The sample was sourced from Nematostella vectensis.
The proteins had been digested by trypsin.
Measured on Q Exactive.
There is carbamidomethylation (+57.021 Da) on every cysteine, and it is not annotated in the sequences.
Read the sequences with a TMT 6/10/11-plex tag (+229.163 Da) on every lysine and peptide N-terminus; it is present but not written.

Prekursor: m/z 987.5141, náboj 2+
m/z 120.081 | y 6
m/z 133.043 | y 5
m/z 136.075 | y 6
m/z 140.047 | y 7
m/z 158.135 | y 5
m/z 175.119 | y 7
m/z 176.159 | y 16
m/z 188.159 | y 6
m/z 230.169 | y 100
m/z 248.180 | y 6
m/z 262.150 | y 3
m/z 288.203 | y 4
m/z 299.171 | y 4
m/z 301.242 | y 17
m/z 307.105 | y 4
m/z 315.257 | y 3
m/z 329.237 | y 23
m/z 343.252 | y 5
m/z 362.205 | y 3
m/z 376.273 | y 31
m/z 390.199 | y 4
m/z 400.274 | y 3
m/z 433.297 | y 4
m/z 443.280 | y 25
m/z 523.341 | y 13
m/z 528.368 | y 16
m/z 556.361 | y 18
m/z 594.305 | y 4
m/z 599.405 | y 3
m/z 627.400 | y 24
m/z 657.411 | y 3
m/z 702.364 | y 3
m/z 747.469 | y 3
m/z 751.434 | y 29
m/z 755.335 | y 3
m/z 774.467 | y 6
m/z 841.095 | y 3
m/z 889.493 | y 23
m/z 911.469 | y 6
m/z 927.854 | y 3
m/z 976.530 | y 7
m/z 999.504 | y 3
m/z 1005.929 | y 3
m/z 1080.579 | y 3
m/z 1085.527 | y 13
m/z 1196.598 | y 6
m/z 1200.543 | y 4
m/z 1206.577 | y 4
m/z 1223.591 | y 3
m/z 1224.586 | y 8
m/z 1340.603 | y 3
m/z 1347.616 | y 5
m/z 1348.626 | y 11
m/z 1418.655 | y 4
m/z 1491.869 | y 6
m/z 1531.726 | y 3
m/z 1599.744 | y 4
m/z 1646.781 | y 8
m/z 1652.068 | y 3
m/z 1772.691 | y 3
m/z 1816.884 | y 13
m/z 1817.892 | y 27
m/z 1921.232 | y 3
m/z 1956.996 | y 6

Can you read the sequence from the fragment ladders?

The neutral mass calculated from the precursor m/z 987.5141 and charge 2+ is 1973.014 Da.

y-ion ladder, read starting at the C-terminus, from H2O plus a proton (19.018):
y1 376.273: +357.255 = K(+229.16)
y2 523.341: +147.068 = F
y4 751.434: +228.093 = tentatively D + L/I, or E + V, or M + P, or N + N, order unknown
y5 911.469: +160.035 = C(+57.02)
y7 1085.527: +174.058 = tentatively S + S
y8 1200.543: +115.016 = D
y9 1347.616: +147.073 = F
y10 1418.655: +71.039 = A
y11 1531.726: +113.071 = L/I
Interval from the last y ion to the full peptide (MH+): 442.29 = tentatively G + R, after taking off the terminal +229.16, order unknown

b ladder as read from the N-terminus, with a proton (1.007) as the base:
b1 329.237: +328.230 = V with the terminal +229.16
b2 443.280: +114.043 = N
b3 556.361: +113.081 = L/I
b4 627.400: +71.039 = A
b5 774.467: +147.067 = F
b6 889.493: +115.026 = D
b7 976.530: +87.037 = S
b9 1223.591: +247.061 = tentatively C(+57.02) + S, order unknown

b 976.530 plus y 911.469 differs from the neutral mass plus two protons by 87.03 = S

What the steps support is VNLAFDSSC<gap 228.093>FK; they leave the rest open. Any L could be I.

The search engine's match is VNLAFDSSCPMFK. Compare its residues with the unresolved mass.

- PM: calculated 228.093, observed 228.093
Its calculated mass is 1973.016 Da, and the precursor gives 1973.014.

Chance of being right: 0.99
Fragment assignments:
- F immonium, 120.081
- C(cam) immonium, 133.043
- tag ion, 230.169
- NLA internal, 299.171
- a1, 301.242
- b1, 329.237
- y1, 376.273
- b2, 443.280
- y2, 523.341
- a3, 528.368
- b3, 556.361
- a4, 599.405
- b4, 627.400
- y4, 751.434
- b5, 774.467
- b6, 889.493
- y5, 911.469
- b7, 976.530
- y7, 1085.527
- y8, 1200.543
- b9, 1223.591
- y9, 1347.616
- y10, 1418.655
- y11, 1531.726